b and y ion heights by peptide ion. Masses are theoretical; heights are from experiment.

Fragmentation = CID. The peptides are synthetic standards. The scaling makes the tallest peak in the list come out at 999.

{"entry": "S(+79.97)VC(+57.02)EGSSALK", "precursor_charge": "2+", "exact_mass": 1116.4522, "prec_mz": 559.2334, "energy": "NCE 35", "mz": [260.197, 267.074, 331.234, 418.266, 426.200, 427.105, 475.734, 505.298, 562.320, 613.169, 691.362, 700.201, 787.233, 851.393, 858.270, 950.461, 971.354], "intensity": [160, 180, 130, 360, 989, 350, 40, 220, 100, 30, 749, 70, 20, 999, 50, 20, 150], "label": ["y2", "b2", "y3", "y4", "y8 2+", "b3", "y9 2+", "y5", "y6", "b5", "y7", "b6", "b7", "y8", "b8", "y9", "b9"]}

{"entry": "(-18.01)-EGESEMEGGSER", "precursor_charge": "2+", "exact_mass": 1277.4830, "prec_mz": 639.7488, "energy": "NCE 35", "mz": [298.103, 304.162, 383.163, 385.135, 391.194, 448.215, 491.201, 505.237, 514.178, 555.722, 584.233, 634.279, 645.218, 765.320, 774.261, 831.283, 888.304, 894.362, 975.336, 981.394, 1104.379], "intensity": [40, 90, 20, 60, 250, 150, 130, 999, 380, 50, 50, 220, 100, 609, 629, 80, 170, 90, 80, 50, 40], "label": ["b3", "y2", "y7 2+", "b4", "y3", "y4", "y9 2+", "y5", "b5", "y10 2+", "y11 2+", "y6", "b6", "y7", "b7", "b8", "b9", "y8", "b10", "y9", "b11"]}

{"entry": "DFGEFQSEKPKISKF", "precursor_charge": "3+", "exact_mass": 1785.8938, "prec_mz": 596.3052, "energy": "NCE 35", "mz": [263.103, 320.124, 360.226, 381.213, 424.274, 449.167, 488.795, 494.297, 532.311, 669.874, 719.445, 724.294, 734.396, 762.906, 811.326, 836.441, 847.540, 940.368, 1063.615], "intensity": [85, 24, 12, 12, 85, 49, 24, 12, 49, 244, 49, 12, 146, 999, 231, 12, 24, 12, 12], "label": ["b2", "b3", "y6 2+", "y3", "y7 2+", "b4", "y8 2+", "y4", "y9 2+", "y11 2+", "y6", "b6", "y12 2+", "y13 2+", "b7", "y14 2+", "y7", "b8", "y9"]}

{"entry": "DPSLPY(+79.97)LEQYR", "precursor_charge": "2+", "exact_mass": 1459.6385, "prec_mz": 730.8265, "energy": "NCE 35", "mz": [300.119, 413.203, 510.256, 524.729, 581.271, 595.283, 624.787, 673.313, 708.367, 951.397, 1048.450, 1161.534, 1248.566, 1286.534], "intensity": [50, 80, 10, 200, 70, 10, 60, 110, 130, 30, 999, 30, 10, 20], "label": ["b3", "b4", "b5", "y7 2+", "y8 2+", "y4", "y9 2+", "y10 2+", "y5", "y6", "y7", "y8", "y9", "b10"]}

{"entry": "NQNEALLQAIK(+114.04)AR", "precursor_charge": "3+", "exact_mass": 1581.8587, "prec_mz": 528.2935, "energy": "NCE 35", "mz": [175.119, 243.109, 244.651, 246.156, 301.193, 336.711, 357.152, 400.741, 457.283, 486.194, 488.294, 513.825, 549.343, 557.231, 601.378, 613.864, 669.362, 670.315, 670.886, 672.415, 734.915, 783.400, 800.474, 911.458, 913.558, 982.495, 1095.579], "intensity": [30, 160, 30, 190, 130, 170, 20, 170, 280, 50, 559, 60, 120, 60, 500, 120, 70, 999, 460, 649, 40, 110, 200, 50, 30, 110, 40], "label": ["y1", "b2", "y3 2+", "y2", "y4 2+", "y5 2+", "b3", "y6 2+", "y7 2+", "b4", "y3", "y8 2+", "y9 2+", "b5", "y4", "y10 2+", "b11 2+", "b6", "y11 2+", "y5", "y12 2+", "b7", "y6", "b8", "y7", "b9", "b10"]}

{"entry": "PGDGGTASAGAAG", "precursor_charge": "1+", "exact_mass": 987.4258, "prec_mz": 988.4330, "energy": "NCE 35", "mz": [327.130, 384.151, 433.204, 485.199, 504.241, 556.236, 605.289, 643.268, 662.310, 714.305, 719.332, 771.327, 834.359, 842.364, 891.380, 913.401], "intensity": [40, 90, 20, 50, 20, 250, 10, 150, 30, 300, 140, 120, 110, 639, 60, 999], "label": ["b4", "b5", "y6", "b6", "y7", "b7", "y8", "b8", "y9", "b9", "y10", "b10", "y11", "b11", "y12", "b12"]}

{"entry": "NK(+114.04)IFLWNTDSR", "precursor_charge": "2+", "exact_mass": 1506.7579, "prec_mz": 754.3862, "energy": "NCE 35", "mz": [262.151, 357.188, 377.178, 389.678, 470.272, 478.226, 515.777, 519.754, 566.301, 576.296, 592.269, 617.341, 623.814, 667.330, 697.365, 730.425, 778.348, 891.432, 916.504, 1030.547, 1038.500, 1131.595, 1151.584, 1246.621], "intensity": [140, 350, 40, 40, 460, 100, 10, 20, 20, 10, 460, 220, 40, 20, 320, 400, 649, 460, 260, 70, 999, 40, 619, 110], "label": ["y2", "b2", "y3", "y6 2+", "b3", "y4", "b7 2+", "y8 2+", "b8 2+", "y9 2+", "y5", "b4", "b9 2+", "b10 2+", "y10 2+", "b5", "y6", "y7", "b6", "b7", "y8", "b8", "y9", "b9"]}

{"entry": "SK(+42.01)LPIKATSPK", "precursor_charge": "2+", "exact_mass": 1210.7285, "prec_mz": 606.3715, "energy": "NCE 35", "mz": [244.166, 258.145, 331.198, 371.229, 421.261, 432.245, 468.282, 477.803, 503.282, 562.856, 581.366, 631.377, 744.461, 780.498, 841.514, 881.545, 954.598, 968.578], "intensity": [50, 290, 20, 340, 20, 20, 10, 90, 40, 40, 20, 60, 20, 20, 999, 30, 270, 70], "label": ["y2", "b2", "y3", "b3", "y8 2+", "y4", "b4", "y9 2+", "y5", "y10 2+", "b5", "y6", "y7", "b7", "y8", "b8", "y9", "b9"]}

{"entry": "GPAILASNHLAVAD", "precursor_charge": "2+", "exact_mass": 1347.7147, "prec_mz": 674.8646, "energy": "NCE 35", "mz": [205.082, 226.119, 304.150, 339.203, 375.187, 452.287, 487.775, 488.271, 505.767, 523.324, 562.309, 572.827, 608.346, 610.356, 625.330, 646.354, 724.399, 739.373, 826.405, 861.458, 897.442, 974.542, 1010.527, 1045.579, 1123.611, 1144.647], "intensity": [40, 20, 130, 50, 20, 80, 30, 30, 10, 360, 10, 999, 839, 40, 30, 280, 10, 40, 120, 40, 170, 80, 160, 639, 20, 310], "label": ["y2", "b3", "y3", "b4", "y4", "b5", "b10 2+", "y5", "y10 2+", "b6", "y11 2+", "b12 2+", "b13 2+", "b7", "y6", "y13 2+", "b8", "y7", "y8", "b9", "y9", "b10", "y10", "b11", "y11", "b12"]}